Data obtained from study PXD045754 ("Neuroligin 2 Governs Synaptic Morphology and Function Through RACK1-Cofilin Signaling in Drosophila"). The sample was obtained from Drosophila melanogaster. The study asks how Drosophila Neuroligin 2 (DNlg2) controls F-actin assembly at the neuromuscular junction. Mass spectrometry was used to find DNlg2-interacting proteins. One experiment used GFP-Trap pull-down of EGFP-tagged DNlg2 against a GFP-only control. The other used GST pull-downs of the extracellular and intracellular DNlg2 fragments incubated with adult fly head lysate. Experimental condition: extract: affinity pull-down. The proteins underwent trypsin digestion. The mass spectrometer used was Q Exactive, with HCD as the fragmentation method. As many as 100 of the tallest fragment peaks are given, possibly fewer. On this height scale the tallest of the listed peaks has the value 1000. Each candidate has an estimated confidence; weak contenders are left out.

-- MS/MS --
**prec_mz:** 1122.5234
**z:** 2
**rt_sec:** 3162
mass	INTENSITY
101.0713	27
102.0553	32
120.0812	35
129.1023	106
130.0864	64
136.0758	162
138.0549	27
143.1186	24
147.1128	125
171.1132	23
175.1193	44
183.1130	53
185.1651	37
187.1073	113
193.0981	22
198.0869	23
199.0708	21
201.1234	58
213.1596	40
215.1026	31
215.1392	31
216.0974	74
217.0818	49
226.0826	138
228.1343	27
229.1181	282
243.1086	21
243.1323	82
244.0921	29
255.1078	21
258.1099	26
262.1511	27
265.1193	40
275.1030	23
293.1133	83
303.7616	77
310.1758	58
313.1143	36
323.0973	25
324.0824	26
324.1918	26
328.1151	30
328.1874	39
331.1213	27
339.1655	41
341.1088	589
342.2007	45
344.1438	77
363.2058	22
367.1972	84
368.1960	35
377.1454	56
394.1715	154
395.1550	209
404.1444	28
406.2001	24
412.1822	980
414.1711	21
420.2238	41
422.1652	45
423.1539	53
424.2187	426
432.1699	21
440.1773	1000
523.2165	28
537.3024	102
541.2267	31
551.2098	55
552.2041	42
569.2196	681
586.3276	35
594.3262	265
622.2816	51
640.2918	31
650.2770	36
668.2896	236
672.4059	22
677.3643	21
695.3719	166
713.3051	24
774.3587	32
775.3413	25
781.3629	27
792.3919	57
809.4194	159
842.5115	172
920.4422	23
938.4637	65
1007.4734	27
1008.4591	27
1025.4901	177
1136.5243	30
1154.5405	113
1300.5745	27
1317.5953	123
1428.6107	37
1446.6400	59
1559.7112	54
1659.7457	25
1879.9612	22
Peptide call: QNDVEVLEYESENTGLGGYK
Estimated confidence: firm
Elemental formula: C96H146N24O38; Theoretical neutral mass: 2243.0230 Da; Mass error: +4.1 ppm; Bonds covered: 15 of 19; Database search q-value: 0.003; Protein: Adult cuticle protein 65Aa (Acp65Aa, P91941); Protein positions: 23-42; Protein's organism: Drosophila melanogaster; Observed mass: 2243.032 Da
Fragment assignments:
147.1128,y_1
310.1758,y_2
367.1972,y_3
424.2187,y_4
537.3024,y_5
594.3262,y_6
695.3719,y_7
809.4194,y_8
938.4637,y_9
1025.4901,y_10
1154.5405,y_11
1317.5953,y_12
1446.6400,y_13
1559.7112,y_14
243.1086,b_2
129.1023,y_1-H2O
130.0864,y_1-NH3
677.3643,y_7-H2O
792.3919,y_8-NH3
920.4422,y_9-H2O
1007.4734,y_10-H2O
1008.4591,y_10-NH3
1136.5243,y_11-H2O
1300.5745,y_12-NH3
226.0826,b_2-NH3
341.1088,b_3-NH3
440.1773,b_4-NH3
569.2196,b_5-NH3
668.2896,b_6-NH3
101.0713,a_1
143.1186,internal GL-CO
171.1132,internal GL
185.1651,internal VL-CO
187.1073,internal DV-CO
198.0869,internal NT-H2O
199.0708,internal ES-H2O
201.1234,internal VE-CO
213.1596,internal VL
215.1026,internal DV
215.1392,internal LE-CO
216.0974,internal NT
217.0818,internal ES
228.1343,internal GLG
229.1181,internal VE
243.1323,internal LE
244.0921,internal EN
265.1193,internal EY-CO
275.1030,internal EY-H2O
293.1133,internal EY
324.1918,internal EVL-H2O
328.1874,internal VEV
342.2007,internal EVL
344.1438,internal DVE
406.2001,internal LEY
432.1699,internal SENT
102.0553,imm. E
136.0758,imm. Y